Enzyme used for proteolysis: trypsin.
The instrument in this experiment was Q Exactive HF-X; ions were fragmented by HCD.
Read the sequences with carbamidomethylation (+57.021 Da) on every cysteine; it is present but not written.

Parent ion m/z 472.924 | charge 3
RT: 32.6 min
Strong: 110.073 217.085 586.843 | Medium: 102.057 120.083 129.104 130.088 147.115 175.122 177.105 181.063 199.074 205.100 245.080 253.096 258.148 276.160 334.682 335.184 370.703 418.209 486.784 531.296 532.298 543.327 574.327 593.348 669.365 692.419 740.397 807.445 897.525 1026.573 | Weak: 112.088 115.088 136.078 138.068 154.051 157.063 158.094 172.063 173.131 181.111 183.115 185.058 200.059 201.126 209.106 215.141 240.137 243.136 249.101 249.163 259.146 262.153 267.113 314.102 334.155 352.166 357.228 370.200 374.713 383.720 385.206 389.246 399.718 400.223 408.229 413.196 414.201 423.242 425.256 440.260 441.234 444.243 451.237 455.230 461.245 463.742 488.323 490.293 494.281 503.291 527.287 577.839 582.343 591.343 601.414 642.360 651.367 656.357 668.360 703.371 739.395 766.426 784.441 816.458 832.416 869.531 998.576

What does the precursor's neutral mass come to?
The value is 1415.750 Da, the product of (m/z − 1.00728) and 3.

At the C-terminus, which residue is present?
That is lysine (K).

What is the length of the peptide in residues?
The peptide has 12 residues.

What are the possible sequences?
1. DESIRPQTTLEK	0.99

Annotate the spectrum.
586.84 (y10^2+), 217.09 (a2), 245.08 (b2), 129.10 (y1-H2O), 147.12 (y1), 543.33 (y9^2+), 102.06 (imm E), 130.09 (y1-NH3), 258.15 (y2-H2O), 486.78 (y8^2+), 276.16 (y2), 357.23 (internal-SIR), 816.46 (y7), 455.23 (b8-H2O^2+), 577.84 (y10-H2O^2+), 389.25 (y3), 490.29 (y4), 591.34 (y5), 651.37 (y11^2+), 642.36 (y11-H2O^2+), 400.22 (y7-NH3^2+), 314.10 (b3-H2O), 112.09 (imm R-NH3)
Probably co-isolated: HDVVAFTR (2+), giving 175.12 (y1), 253.10 (b2), 352.17 (b3), 423.24 (y3), 451.24 (b4), 494.28 (y4), 593.35 (y5), 692.42 (y6), 807.45 (y7)